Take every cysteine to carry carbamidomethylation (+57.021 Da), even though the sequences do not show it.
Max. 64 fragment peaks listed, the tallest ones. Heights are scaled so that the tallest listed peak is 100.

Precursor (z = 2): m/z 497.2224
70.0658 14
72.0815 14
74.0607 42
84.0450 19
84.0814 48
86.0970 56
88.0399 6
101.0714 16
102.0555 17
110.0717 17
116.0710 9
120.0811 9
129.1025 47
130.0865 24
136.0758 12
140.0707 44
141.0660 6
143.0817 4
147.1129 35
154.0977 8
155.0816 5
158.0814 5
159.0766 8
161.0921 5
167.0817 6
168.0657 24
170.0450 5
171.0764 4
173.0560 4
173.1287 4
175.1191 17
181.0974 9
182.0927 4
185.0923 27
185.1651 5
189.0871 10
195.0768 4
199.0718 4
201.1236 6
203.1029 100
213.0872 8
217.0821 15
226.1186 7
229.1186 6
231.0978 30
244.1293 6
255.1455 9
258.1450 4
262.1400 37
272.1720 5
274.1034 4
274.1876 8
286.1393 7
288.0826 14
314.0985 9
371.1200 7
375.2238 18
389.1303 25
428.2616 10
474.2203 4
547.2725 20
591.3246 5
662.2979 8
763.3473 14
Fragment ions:
- 147.11: y1
- 262.14: y2
- 375.22: y3
- 547.27: y5
- 662.30: y6
- 763.35: y7
- 231.10: b2
- 129.10: y1-H2O
- 130.09: y1-NH3
- 244.13: y2-H2O
- 213.09: b2-H2O
- 74.06: a1
- 203.10: a2
- 173.06: internal DG
- 189.09: internal TD-CO
- 199.07: internal TD-H2O
- 201.12: internal DI-CO
- 217.08: internal TD
- 229.12: internal DI
- 274.10: internal TDG
- 286.14: internal GDI
- 288.08: internal DGD
- 389.13: internal TDGD
- 84.05: imm E-H2O
- 84.08: imm K-NH3
- 86.10: imm L/I
- 88.04: imm D
- 102.06: imm E
Possible identities: {"TETDGDIDK": "99%"}
Cleavages seen: 6 of 8; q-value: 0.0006; Precursor neutral mass: 992.430 Da; Specificity: one end was not made by the enzyme

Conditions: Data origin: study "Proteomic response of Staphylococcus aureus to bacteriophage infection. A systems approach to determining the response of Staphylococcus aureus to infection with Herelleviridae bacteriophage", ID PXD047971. Biological source: Staphylococcus aureus. Conditions of this sample: strain: SA191REV (sequence type 239); material: cells; medium: LB. Digestion of the proteins employed trypsin. Instrument: Q Exactive HF.